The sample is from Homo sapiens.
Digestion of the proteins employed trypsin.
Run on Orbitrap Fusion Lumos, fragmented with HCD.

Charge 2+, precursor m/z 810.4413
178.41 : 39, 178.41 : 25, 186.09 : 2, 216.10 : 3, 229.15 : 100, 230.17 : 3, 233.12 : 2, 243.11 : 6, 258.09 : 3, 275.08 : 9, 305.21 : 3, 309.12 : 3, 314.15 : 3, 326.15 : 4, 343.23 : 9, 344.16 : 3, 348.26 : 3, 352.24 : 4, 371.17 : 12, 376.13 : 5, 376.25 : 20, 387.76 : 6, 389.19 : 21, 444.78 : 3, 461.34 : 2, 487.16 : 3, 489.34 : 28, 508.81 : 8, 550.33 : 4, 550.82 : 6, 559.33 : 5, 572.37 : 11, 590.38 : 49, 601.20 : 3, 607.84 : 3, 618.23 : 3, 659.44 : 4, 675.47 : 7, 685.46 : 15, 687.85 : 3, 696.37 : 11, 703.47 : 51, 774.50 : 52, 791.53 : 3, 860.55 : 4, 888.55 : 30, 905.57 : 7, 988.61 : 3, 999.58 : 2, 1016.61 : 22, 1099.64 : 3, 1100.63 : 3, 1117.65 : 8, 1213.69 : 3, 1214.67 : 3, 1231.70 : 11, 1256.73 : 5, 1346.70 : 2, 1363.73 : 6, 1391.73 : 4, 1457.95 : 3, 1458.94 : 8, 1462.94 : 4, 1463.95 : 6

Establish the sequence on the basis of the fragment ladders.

With a charge of 2+, the precursor at m/z 810.4413 amounts to 1618.868 Da as a neutral molecule.

b ladder (N-terminus first), start = proton (1.007):
b1 376.25: +375.24 = A with the terminal +304.21
b2 489.34: +113.09 = L/I
b3 590.38: +101.04 = T
b4 703.47: +113.09 = L/I
b5 774.50: +71.03 = A
b6 888.55: +114.05 = N
b7 1016.61: +128.06 = Q
b8 1117.65: +101.04 = T
b9 1231.70: +114.05 = N
b10 1391.73: +160.03 = C(+57.02)
Final b -> MH+ less water: 210.13 = a gap that may be L/I + P (this step gives no order)

These steps get as far as (tmtpro)-ALTLANQTNC(cam)<gap 210.13>, leaving the gaps open. I and L are not distinguished.

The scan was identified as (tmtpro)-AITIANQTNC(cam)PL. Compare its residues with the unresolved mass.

PL weighs 210.137, for the gap of 210.13.
Calculated mass 1618.867 Da; observed 1618.868 Da.

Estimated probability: 99%
Fragment assignments: 229.15 = y2 | 774.50 = b5 | 703.47 = b4 | 590.38 = b3 | 888.55 = b6 | 489.34 = b2 | 1016.61 = b7 | 389.19 = y3 | 376.25 = b1 | 685.46 = b4-H2O | 371.17 = y3-H2O | 1231.70 = b9 | 572.37 = b3-H2O | 275.08 = NC(cam) internal | 1117.65 = b8 | 675.47 = a4 | 1363.73 = a10 | 243.11 = NQ internal | 376.13 = TNC(cam) internal | 1391.73 = b10 | 860.55 = a6 | 326.15 = NQT-H2O internal | 258.09 = C(cam)P internal | 216.10 = TN internal | 1099.64 = b8-H2O | 305.21 = cleaved tag | 344.16 = NQT internal | 1213.69 = b9-H2O | 1214.67 = b9-NH3 | 348.26 = a1 | 988.61 = a7 | 314.15 = ANQ internal | 1100.63 = b8-NH3 | 999.58 = b7-NH3 | 186.09 = AN internal | 461.34 = a2